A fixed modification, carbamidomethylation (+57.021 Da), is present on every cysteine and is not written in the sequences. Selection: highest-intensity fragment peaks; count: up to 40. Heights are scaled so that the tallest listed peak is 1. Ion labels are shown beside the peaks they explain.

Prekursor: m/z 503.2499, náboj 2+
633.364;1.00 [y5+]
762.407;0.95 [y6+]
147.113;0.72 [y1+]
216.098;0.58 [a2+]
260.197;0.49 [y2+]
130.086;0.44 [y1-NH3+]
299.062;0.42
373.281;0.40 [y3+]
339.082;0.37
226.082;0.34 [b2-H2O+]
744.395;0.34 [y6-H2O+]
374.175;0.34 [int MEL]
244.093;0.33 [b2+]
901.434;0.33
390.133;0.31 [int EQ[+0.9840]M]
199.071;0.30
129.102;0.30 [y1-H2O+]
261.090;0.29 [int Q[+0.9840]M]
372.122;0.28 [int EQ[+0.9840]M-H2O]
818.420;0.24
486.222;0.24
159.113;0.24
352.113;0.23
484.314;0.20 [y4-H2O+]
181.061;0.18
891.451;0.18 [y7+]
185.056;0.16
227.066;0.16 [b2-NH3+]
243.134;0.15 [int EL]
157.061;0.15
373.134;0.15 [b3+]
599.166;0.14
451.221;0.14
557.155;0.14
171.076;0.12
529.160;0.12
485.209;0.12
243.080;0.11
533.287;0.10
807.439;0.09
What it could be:
1. NEQ[+0.9840]MELIK, secure, 99%
Modified residues: deamidation on Q3; Calculated monoisotopic mass: 1004.4848 Da; Mass error: +0.4 ppm; Explained intensity: 67%; Source protein: Uronyl 2-sulfotransferase (UST, Q9Y2C2); Location: 147-154; Species: Homo sapiens; Order taken from the database: M4-E5

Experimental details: Sample source (organism): Homo sapiens. enzyme=trypsin. How were the ions fragmented? By HCD.